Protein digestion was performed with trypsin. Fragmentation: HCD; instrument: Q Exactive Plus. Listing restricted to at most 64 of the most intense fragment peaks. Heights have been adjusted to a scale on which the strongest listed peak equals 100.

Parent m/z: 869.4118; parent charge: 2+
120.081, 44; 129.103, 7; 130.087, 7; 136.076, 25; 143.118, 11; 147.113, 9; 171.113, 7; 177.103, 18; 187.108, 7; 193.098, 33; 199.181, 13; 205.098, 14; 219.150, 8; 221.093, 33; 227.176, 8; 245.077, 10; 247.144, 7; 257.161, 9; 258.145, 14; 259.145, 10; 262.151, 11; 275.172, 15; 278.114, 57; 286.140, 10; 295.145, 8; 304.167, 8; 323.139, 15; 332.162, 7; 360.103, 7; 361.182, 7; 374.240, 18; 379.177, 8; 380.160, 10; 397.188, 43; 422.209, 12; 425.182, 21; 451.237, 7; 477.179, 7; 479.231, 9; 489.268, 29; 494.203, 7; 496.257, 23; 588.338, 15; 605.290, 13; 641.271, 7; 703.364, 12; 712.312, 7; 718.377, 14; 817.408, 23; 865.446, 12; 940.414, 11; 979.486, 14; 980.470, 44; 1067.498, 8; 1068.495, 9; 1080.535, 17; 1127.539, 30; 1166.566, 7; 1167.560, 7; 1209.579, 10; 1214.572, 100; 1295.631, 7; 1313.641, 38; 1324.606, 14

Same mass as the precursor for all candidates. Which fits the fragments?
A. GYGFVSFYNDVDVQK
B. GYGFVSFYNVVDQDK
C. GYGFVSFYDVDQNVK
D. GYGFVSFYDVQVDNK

Option A. Matched b and y ions by option: 14 for A, 10 for B, 9 for C and 9 for D.

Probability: 99%
Annotated peaks: 120.081 = Imm-F; 129.103 = y1-H2O; 130.087 = y1-NH3; 136.076 = Imm-Y; 147.113 = y1; 177.103 = internal GF-CO; 187.108 = internal VS; 193.098 = a2; 205.098 = internal GF; 219.150 = internal FV-CO; 221.093 = b2; 247.144 = internal FV; 257.161 = y2-H2O; 258.145 = y2-NH3; 275.172 = y2; 278.114 = b3; 304.167 = internal GFV; 374.240 = y3; 397.188 = a4; 425.182 = b4; 489.268 = y4; 588.338 = y5; 703.364 = y6; 817.408 = y7; 980.470 = y8; 1127.539 = y9; 1214.572 = y10; 1295.631 = y11-H2O; 1313.641 = y11